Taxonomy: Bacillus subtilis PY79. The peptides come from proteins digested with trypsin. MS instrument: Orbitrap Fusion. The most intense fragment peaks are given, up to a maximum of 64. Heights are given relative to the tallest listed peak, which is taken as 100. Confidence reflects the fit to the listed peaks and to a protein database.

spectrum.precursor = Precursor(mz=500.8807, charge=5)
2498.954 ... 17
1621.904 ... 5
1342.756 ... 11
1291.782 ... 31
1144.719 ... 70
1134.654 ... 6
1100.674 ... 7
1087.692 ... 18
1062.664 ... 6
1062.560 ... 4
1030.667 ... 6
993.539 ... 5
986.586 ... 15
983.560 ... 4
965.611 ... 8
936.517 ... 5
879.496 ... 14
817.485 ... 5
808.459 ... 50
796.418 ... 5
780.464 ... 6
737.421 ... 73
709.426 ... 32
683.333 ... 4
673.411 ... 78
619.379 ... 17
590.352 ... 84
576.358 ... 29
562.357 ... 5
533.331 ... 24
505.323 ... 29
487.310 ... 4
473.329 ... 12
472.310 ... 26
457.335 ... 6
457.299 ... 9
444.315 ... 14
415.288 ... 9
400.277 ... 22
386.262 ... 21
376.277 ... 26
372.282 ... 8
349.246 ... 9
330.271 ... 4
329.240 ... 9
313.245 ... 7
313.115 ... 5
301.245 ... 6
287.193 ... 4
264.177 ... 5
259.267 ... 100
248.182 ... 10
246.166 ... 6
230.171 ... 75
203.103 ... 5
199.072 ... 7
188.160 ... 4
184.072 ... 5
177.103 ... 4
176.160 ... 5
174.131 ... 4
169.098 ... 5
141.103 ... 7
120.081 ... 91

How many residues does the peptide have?
19 residues long.

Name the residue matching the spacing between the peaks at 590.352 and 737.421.
A residue mass of 147.068, that of phenylalanine (F), matches the observed gap of 147.069.

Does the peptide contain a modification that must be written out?
Yes, the following: a TMT 6/10/11-plex tag on the N-terminus, a TMT 6/10/11-plex tag on K15 and a TMT 6/10/11-plex tag on K19.

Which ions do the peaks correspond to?
376.277,y1 +K(+229.16)
505.323,y2 +E
576.358,y3 +A
673.411,y4 +P
1030.667,y5 +K(+229.16)
1087.692,y6 +G
1144.719,y7 +G
1291.782,y8 +F
1621.904,y12
329.240,b1 +(+229.16)-V
386.262,b2 +G
533.331,b3 +F
590.352,b4 +G
737.421,b5 +F
808.459,b6 +A
879.496,b7 +A
936.517,b8 +G
993.539,b9 +G
487.310,y2-H2O
1062.560,b10-H2O
301.245,a1
562.357,a4
709.426,a5
780.464,a6
141.103,internal PA-CO
169.098,internal PA
415.288,internal GK(+229.16)
472.310,internal GGK(+229.16)
619.379,internal FGGK(+229.16)
120.081,immonium F
230.171,cleaved tag

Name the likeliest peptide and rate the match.
(+229.16)-VGFGFAAGGSEFGGK(+229.16)PAEK(+229.16) (99%)

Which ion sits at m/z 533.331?
It is b3 at m/z 533.331: the first 3 residues (VGF), charge 1+.

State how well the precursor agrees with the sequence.
That is an error of -2.4 ppm, since the calculated m/z is 500.8819.

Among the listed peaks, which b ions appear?
b1, b2, b3, b4, b5, b6, b7, b8 and b9.

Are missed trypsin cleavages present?
Missed cleavages: none.